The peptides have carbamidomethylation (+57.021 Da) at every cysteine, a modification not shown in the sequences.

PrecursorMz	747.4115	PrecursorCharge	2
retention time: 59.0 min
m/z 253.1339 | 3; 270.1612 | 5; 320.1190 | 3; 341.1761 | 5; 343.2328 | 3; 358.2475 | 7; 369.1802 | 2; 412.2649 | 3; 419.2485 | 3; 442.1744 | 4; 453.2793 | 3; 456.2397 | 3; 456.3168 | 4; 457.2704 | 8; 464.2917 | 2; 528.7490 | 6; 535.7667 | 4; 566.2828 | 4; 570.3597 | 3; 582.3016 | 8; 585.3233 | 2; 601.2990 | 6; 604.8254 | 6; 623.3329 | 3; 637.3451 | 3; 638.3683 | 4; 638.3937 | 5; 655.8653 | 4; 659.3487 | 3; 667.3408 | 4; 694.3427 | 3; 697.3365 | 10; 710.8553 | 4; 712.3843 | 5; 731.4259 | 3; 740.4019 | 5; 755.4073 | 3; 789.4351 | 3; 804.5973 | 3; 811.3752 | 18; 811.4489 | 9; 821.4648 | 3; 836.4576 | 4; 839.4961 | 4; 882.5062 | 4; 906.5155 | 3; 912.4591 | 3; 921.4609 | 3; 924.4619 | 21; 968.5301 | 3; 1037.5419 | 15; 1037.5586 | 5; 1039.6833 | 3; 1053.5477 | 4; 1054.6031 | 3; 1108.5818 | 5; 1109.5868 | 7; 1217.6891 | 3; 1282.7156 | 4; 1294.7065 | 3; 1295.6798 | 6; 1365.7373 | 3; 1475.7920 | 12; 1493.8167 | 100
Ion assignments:
| m/z | ion |
|---|---|
| 419.2485 | y3 |
| 457.2704 | b5 |
| 570.3597 | b6 |
| 582.3016 | y4 |
| 697.3365 | y5 |
| 811.3752 | y6 |
| 924.4619 | y7 |
| 1037.5419 | y8 |
| 1108.5818 | y9 |
| 1294.7065 | y11 |
| 1365.7373 | y12 |
| 1493.8167 | prec |
Peptide call: KASVALINDYIMR (secure)
Modified residues: none
Elemental formula: C66H112N18O19S
Calculated mass: 1492.8072 Da
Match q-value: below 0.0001
Precursor neutral mass: 1492.808 Da

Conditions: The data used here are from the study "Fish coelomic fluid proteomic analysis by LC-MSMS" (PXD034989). The digest was prepared with trypsin. The measurements were made on timsTOF Pro.